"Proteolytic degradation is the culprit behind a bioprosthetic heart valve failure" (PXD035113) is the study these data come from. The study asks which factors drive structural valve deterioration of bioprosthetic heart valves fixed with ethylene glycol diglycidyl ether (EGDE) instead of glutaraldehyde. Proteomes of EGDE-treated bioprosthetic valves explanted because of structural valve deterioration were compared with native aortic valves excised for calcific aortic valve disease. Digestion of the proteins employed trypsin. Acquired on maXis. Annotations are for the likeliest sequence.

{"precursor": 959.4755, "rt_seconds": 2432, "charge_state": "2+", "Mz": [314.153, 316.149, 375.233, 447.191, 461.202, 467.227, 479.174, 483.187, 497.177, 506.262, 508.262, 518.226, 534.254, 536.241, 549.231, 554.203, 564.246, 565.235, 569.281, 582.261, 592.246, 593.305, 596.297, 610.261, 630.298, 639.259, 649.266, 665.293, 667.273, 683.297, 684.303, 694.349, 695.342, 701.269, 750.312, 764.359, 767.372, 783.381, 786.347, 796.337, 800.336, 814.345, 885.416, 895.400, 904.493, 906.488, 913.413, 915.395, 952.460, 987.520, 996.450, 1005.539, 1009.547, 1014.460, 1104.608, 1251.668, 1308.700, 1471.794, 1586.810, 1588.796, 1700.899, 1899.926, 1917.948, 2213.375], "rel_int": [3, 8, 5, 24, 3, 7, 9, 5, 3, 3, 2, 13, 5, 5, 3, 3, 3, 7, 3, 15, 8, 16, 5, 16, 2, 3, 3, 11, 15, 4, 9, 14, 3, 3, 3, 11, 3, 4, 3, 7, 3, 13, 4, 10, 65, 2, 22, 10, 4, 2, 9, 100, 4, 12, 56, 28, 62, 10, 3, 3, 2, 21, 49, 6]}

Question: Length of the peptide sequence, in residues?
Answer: 17 residues long.

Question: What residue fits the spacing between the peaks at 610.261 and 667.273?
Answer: The two peaks differ by 57.012; this matches glycine (G), residue mass 57.021.

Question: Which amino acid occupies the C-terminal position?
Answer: The residue is arginine (R).

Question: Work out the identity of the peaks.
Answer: b3-H2O+ (314.153); int SLD (316.149); y3+ (375.233); b4+ (447.191); int YGFV (467.227); int DYGF (483.187); a5+ (582.261); b5-H2O+ (592.246); y5+ (593.305); b5+ (610.261); b6-H2O+ (649.266); b6+ (667.273); y6+ (694.349); a7+ (786.347); b7-H2O+ (796.337); b7+ (814.345); a8+ (885.416); b8-H2O+ (895.400); y8+ (904.493); b8+ (913.413); y9-H2O+ (987.520); b9-H2O+ (996.450); y9+ (1005.539); b9+ (1014.460); y10+ (1104.608); y11+ (1251.668); y12+ (1308.700); precursor+ (1917.948)

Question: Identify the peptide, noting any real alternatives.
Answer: MSLDYGFVTPLTSMSIR
Match probability: 99%

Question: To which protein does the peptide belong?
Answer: Inter-alpha-trypsin inhibitor heavy chain H1 (ITIH1, P19827), residues 596 to 612.

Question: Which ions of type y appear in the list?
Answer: y3, y5, y6, y8, y9, y10, y11 and y12.